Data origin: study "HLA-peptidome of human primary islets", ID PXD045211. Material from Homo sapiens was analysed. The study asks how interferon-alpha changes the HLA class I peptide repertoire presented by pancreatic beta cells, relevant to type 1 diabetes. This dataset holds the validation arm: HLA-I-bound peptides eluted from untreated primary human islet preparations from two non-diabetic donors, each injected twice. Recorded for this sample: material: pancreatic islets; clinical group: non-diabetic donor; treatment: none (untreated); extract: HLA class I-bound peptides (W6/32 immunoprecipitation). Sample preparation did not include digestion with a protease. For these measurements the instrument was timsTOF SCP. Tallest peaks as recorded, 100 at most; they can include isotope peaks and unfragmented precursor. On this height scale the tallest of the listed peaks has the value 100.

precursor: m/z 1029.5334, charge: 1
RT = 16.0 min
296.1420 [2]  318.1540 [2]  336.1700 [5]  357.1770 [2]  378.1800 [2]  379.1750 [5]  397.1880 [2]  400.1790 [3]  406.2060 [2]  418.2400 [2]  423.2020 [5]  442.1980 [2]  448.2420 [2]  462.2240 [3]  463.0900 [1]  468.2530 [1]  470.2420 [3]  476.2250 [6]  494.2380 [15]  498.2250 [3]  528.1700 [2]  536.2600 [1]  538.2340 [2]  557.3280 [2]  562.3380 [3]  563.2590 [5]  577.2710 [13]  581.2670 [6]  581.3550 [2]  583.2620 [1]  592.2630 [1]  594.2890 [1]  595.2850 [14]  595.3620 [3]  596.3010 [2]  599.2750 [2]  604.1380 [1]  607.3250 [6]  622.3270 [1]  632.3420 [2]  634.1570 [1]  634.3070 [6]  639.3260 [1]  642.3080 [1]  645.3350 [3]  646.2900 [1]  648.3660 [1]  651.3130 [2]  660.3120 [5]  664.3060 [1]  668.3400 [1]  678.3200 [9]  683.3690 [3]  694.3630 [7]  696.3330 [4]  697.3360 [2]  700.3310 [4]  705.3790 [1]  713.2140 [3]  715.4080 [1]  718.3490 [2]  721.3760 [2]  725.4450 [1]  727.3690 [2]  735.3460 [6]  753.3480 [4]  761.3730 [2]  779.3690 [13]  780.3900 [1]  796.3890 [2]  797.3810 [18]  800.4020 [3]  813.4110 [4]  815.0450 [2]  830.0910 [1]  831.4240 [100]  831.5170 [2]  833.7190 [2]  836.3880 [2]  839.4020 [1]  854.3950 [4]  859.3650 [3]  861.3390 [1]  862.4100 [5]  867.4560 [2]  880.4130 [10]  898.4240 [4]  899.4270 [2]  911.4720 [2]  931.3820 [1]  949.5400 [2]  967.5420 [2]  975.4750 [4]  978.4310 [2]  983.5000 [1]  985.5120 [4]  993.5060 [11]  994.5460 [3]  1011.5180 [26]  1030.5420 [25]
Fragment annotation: 607.3250 [y6+], 694.3630 [y7+ +S], 831.4240 [y8+ +H], 336.1700 [b3+ +TPH], 423.2020 [b4+ +S], 494.2380 [b5+ +A], 595.2850 [b6+ +T], 696.3330 [b7+ +T], 797.3810 [b8+ +T], 898.4240 [b9+ +T], 813.4110 [y8-H2O+], 476.2250 [b5-H2O+], 577.2710 [b6-H2O+], 678.3200 [b7-H2O+], 779.3690 [b8-H2O+], 880.4130 [b9-H2O+], 668.3400 [a7+], 1011.5180 [precursor-H2O+], 397.1880 [int. HSAT], 697.3360 [b7+ M+1], 899.4270 [b9+ M+1]
Assignment: TPHSATTTTL (99%)
Modifications: none | Calculated mass: 1028.5138 Da | Mass error: +11.9 ppm | Bonds covered: 8 of 9 | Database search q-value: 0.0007 | Precursor neutral mass: 1028.526 Da